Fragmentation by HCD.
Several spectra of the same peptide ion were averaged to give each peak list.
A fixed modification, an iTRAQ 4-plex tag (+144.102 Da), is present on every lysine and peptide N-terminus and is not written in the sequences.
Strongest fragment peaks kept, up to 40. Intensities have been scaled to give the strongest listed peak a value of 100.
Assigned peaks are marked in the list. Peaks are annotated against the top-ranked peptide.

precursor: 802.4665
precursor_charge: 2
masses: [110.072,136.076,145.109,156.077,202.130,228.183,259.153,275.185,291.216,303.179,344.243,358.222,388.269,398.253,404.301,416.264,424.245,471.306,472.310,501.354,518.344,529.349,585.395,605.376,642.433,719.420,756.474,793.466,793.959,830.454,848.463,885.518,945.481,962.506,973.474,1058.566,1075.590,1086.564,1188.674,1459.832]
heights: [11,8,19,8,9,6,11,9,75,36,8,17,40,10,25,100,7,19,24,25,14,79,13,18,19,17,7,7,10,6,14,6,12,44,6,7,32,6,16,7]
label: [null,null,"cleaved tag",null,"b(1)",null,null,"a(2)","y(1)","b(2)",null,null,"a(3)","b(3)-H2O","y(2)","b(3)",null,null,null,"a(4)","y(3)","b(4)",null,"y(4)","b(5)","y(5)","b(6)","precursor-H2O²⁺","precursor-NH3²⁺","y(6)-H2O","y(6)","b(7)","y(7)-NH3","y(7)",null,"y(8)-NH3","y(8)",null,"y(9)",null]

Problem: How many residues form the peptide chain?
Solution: 12 residues long.

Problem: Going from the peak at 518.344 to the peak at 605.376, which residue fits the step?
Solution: The residue mass of serine (S) is 87.032, which matches the gap of 87.032.

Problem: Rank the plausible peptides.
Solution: GTLLINENSNIK
Certainty: 99%